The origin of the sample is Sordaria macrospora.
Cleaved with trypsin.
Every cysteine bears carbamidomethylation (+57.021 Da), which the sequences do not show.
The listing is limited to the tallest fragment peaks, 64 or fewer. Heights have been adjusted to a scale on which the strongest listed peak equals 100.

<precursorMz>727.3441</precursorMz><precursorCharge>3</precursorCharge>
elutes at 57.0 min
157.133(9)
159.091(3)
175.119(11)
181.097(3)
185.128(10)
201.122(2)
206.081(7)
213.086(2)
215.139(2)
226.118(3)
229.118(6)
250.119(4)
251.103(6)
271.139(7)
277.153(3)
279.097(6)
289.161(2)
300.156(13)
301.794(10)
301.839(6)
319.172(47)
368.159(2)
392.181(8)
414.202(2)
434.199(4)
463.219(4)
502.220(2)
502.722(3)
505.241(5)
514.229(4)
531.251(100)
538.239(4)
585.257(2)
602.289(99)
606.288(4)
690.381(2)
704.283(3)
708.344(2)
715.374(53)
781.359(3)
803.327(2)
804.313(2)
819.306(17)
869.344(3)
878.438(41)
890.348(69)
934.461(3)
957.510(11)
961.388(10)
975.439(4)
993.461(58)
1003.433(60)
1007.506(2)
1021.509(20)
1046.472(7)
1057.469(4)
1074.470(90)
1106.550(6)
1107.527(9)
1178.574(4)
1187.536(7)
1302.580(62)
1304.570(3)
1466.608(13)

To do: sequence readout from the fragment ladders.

Neutral precursor mass: 2179.010 Da, from m/z 727.3441 at charge 3+.

y series from the C-terminal end, starting value H2O + H+ (19.018):
y1 175.119: +156.101 = R
y3 319.172: +144.053 = perhaps G + S (order unknown)
y4 434.199: +115.027 = D
y5 531.251: +97.052 = P
y6 602.289: +71.038 = A
y7 715.374: +113.085 = L/I
y8 878.438: +163.064 = Y
y9 993.461: +115.023 = D
y10 1106.550: +113.089 = L/I
Mass difference, last y ion to MH+: 1073.47 = a stretch that the mass alone does not identify

Series: b; read from: N-terminus; start: a proton (1.007):
b ion 704.283: +703.276 = a stretch that the mass alone does not identify
b ion 819.306: +115.023 = D
b ion 890.348: +71.042 = A
b ion 1003.433: +113.085 = L/I
b ion 1074.470: +71.037 = A
b ion 1302.580: +228.110 = perhaps D + L/I, or E + V, or M + P (order unknown)

Together the steps give [703.276]DALALDYLAPD[144.053]R, with each open stretch written as its mass. Read L as L or I.

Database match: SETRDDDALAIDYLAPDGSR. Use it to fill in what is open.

703.276 = SETRDD (calculated 703.277)
144.053 = GS (calculated 144.053)
Calculated mass 2179.003 Da; observed 2179.010 Da.

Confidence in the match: 99%
Interpreted peaks: {"y1 +R": 175.119, "y3 +GS": 319.172, "y4 +D": 434.199, "y5 +P": 531.251, "y6 +A": 602.289, "y7 +L": 715.374, "y8 +Y": 878.438, "y9 +D": 993.461, "y10 +I": 1106.550, "b6": 704.283, "b7 +D": 819.306, "b8 +A": 890.348, "b9 +L": 1003.433, "b9++": 502.220, "b10 +A": 1074.470, "b12 +ID": 1302.580, "y5-NH3": 514.229, "y6-NH3": 585.257, "b14-NH3++": 781.359, "a9": 975.439, "a10": 1046.472, "internal-AL-CO": 157.133, "internal-AL": 185.128, "internal-ID-CO": 201.122, "internal-PD": 213.086, "internal-ID": 229.118, "internal-DY-CO": 251.103, "internal-YL": 277.153, "internal-DY": 279.097, "internal-DAL": 300.156, "internal-IDY": 392.181, "internal-AIDY": 463.219}